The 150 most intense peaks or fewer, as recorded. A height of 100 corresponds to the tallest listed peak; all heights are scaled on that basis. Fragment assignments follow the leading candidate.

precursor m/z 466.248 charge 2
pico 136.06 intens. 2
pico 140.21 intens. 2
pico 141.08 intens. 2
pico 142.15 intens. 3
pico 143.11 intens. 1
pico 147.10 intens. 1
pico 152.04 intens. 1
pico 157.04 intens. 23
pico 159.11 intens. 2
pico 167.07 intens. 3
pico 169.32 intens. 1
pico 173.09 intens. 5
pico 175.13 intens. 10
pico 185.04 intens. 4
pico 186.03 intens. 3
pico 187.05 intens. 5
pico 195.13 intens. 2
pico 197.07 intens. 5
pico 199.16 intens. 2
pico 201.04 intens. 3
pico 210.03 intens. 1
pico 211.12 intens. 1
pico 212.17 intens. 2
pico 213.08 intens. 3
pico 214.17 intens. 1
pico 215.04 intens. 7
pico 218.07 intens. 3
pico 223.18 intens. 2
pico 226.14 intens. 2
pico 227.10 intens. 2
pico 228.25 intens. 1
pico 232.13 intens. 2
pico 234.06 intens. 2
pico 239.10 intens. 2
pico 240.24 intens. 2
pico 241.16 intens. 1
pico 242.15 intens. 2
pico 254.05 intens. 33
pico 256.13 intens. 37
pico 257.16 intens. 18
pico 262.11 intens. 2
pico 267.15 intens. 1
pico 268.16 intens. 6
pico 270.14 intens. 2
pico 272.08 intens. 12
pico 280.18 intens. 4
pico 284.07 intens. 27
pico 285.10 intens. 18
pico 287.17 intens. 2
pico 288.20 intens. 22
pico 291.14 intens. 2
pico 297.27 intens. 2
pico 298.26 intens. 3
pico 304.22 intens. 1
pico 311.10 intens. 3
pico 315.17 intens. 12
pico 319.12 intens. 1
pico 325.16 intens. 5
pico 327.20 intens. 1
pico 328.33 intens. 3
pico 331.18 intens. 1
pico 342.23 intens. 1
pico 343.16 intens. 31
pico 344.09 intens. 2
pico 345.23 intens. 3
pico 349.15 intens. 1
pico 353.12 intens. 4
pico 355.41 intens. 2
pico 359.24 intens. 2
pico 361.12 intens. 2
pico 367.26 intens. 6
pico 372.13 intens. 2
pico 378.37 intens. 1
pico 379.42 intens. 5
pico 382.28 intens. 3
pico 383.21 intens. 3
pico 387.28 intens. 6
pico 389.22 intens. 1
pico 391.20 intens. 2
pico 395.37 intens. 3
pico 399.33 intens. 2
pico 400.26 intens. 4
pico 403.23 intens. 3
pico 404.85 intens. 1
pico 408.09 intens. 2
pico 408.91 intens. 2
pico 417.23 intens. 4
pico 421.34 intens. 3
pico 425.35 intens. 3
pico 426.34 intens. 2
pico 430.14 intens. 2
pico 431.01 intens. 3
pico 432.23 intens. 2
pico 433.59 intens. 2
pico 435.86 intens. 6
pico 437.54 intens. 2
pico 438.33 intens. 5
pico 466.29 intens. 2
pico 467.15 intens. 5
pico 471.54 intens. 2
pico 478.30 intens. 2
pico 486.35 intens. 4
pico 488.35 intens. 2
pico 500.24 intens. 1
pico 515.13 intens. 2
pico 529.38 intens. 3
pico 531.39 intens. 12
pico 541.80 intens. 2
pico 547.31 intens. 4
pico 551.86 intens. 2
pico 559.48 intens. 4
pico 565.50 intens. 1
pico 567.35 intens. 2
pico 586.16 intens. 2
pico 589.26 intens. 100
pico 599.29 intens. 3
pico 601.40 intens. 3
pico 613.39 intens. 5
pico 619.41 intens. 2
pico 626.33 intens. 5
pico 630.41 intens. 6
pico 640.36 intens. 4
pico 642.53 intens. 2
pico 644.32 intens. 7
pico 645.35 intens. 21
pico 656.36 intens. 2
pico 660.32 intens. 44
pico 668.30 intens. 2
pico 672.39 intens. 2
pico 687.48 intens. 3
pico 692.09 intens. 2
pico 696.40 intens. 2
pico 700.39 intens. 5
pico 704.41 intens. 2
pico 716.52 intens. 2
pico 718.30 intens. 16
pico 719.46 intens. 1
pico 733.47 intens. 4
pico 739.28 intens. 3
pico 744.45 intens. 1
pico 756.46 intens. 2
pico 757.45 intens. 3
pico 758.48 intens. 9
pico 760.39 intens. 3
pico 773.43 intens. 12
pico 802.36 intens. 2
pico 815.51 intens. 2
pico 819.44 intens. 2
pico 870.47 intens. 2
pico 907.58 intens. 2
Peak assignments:
| m/z | ion |
|---|---|
| 175.13 | y(1) |
| 288.20 | y(2) |
| 403.23 | y(3) |
| 589.26 | y(5) |
| 660.32 | y(6) |
| 773.43 | y(7) |
| 159.11 | b(2) |
| 272.08 | b(3) |
| 343.16 | b(4) |
| 400.26 | b(5) |
| 644.32 | b(7) |
| 757.45 | b(8) |
| 157.04 | y(1)-H2O |
| 254.05 | b(3)-H2O |
| 325.16 | b(4)-H2O |
| 382.28 | b(5)-H2O |
| 626.33 | b(7)-H2O |
| 315.17 | a(4) |
Call: ASLAGEDLR
How sure: 0.99
Modifications: none
Formula: C38H66N12O15
Monoisotopic mass: 930.4771 Da
Share of listed intensity explained: 41%

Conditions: In terms of species, the sample is from Leishmania donovani. enzyme=trypsin. The peptides were measured on LTQ Orbitrap Velos. Low-resolution MS/MS; allow 0.5 m/z on fragment masses.